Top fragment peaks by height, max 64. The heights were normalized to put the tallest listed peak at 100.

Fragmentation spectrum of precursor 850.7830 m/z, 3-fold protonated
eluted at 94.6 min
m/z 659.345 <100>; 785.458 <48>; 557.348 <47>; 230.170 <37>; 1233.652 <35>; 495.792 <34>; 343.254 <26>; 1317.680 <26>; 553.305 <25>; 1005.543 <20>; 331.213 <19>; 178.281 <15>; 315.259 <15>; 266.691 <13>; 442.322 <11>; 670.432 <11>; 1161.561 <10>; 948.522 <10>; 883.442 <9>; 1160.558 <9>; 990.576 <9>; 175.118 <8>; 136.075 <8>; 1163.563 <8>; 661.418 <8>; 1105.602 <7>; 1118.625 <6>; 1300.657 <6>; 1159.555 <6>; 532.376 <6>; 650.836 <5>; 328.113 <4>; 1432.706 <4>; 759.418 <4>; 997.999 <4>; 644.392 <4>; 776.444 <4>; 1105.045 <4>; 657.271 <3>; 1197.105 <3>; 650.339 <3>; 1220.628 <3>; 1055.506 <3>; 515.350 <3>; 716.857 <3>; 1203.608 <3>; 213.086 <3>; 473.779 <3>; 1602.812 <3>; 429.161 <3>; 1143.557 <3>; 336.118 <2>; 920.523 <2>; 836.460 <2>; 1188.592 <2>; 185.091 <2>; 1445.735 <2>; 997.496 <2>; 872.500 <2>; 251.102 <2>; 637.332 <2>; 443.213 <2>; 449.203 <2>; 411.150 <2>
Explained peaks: 659.345: y9(2+), 785.458: b5, 557.348: b3, 230.170: tag ion, 1233.652: b9, 495.792: y6(2+), 343.254: b1, 1317.680: y9, 553.305: y7(2+), 1005.543: b7, 331.213: y3(2+), 315.259: a1, 266.691: y2(2+), 442.322: b2, 670.432: b4, 948.522: b6, 883.442: y13(2+), 990.576: y6, 175.118: y1, 136.075: imm. Y, 661.418: y3, 1105.602: y7, 1118.625: b8, 1300.657: y9-NH3, 532.376: y2, 650.836: y9-NH3(2+), 328.113: internal DPD, 1432.706: y10, 759.418: y4-NH3, 997.999: y15(2+) isotope, 644.392: y3-NH3, 776.444: y4, 657.271: internal PDDTLD, 650.339: y9-H2O(2+), 1220.628: y8, 515.350: y2-NH3, 716.857: y10(2+), 1203.608: y8-NH3, 213.086: internal DP, 1602.812: y12, 429.161: internal PDDT, 336.118: internal DYG, 920.523: a6, 185.091: internal DP-CO, 1445.735: b11, 997.496: y15(2+), 872.500: y5-NH3, 443.213: internal VDID, 449.203: internal IDYG
Proposed peptide: (tmt)-IVDIDYGLDPDDTLDEK(tmt)R, 99%
PTMs: a TMT 6/10/11-plex tag on the N-terminus and a TMT 6/10/11-plex tag on K17
Chemical formula: C106[13C]8H182N24[15N]2O39
Calculated monoisotopic mass: 2549.3267 Da
Error: +0.2 ppm
Matched intensity: 89%
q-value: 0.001

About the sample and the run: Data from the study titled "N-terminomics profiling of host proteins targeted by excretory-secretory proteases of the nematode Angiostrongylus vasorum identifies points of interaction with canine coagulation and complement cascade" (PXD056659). Organisms in this study: Canis lupus familiaris and Angiostrongylus vasorum. Recorded for this sample: material: serum; health: healthy; tmt channels: Angiostrongylus vasorum ESP-treated and PBS control, 5 dogs each; extract: post-polymer N-terminal peptides (TAILS). Proteolytic enzyme: trypsin. For these measurements the instrument was Orbitrap Fusion Lumos and fragmentation was done by HCD.